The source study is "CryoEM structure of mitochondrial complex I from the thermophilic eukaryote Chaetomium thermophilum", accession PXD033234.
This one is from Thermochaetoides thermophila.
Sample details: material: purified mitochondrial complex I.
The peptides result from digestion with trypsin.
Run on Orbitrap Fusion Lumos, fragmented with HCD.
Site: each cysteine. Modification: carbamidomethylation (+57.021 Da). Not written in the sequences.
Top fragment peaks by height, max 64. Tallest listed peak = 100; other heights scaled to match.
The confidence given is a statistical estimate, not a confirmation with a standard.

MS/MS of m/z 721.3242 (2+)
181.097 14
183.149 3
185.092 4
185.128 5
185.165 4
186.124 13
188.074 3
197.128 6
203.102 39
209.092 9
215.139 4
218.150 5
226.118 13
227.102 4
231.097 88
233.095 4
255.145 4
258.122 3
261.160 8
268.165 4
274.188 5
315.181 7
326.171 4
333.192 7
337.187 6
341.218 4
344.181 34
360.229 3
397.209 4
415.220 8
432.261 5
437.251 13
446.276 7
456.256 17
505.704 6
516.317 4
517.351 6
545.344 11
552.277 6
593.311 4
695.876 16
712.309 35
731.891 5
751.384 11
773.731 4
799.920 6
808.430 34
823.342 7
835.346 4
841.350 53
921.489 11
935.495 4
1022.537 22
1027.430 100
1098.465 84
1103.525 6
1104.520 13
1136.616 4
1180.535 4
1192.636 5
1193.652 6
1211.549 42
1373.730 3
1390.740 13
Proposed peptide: TELAWECDYVR
Reliability: 99%
Elemental formula: C63H92N16O21S | Share of listed intensity explained: 60% | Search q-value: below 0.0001 | Protein: ABC1 atypical kinase-like domain-containing protein (CTHT_0067700, G0SGV4) | Residues: 578-588 | Neutral mass: 1440.634 Da | Residues whose order the peaks leave open: T1-E2, V10-R11
Fragment matches:
274.188 → y2
437.251 → y3
552.277 → y4
712.309 → y5
841.350 → y6
1027.430 → y7
1098.465 → y8
1211.549 → y9
231.097 → b2
344.181 → b3
415.220 → b4
823.342 → y6-H2O
505.704 → y7-NH3 2+
326.171 → b3-H2O
397.209 → b4-H2O
203.102 → a2
185.128 → int(LA)
258.122 → int(AW)